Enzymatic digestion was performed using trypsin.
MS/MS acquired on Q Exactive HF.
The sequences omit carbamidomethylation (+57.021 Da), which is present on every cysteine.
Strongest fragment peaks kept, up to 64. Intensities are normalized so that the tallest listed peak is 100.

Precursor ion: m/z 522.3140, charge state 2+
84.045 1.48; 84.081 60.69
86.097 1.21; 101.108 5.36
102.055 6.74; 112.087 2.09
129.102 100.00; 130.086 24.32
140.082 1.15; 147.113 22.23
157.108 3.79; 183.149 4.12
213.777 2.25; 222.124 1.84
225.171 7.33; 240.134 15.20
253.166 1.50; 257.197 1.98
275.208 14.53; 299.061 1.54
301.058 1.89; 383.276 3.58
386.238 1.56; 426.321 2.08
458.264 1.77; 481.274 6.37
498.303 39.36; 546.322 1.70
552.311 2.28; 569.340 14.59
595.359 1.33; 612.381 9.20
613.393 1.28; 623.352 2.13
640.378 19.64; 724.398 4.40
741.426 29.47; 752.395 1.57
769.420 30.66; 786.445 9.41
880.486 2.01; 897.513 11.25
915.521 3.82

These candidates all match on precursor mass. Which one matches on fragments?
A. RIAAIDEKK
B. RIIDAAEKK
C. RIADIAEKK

Answer: B

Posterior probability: 0.99
Peak labels: 129.102: y1-H2O+ | 84.081: imm. K-NH3 | 498.303: b4+ | 769.420: b7+ | 741.426: a7+ | 130.086: y1-NH3+ | 147.113: y1+ | 640.378: b6+ | 569.340: b5+ | 275.208: y2+ | 897.513: b8+ | 612.381: a6+ | 102.055: imm. E | 481.274: b4-NH3+ | 101.108: imm. K | 383.276: b3+ | 552.311: b5-NH3+ | 623.352: b6-NH3+ | 112.087: imm. R-NH3 | 880.486: b8-NH3+ | 257.197: y2-H2O+ | 458.264: y4-NH3+ | 546.322: y5+ | 752.395: b7-NH3+ | 386.238: y3-H2O+ | 253.166: b2-NH3+ | 84.045: imm. E-H2O | 86.097: imm. L/I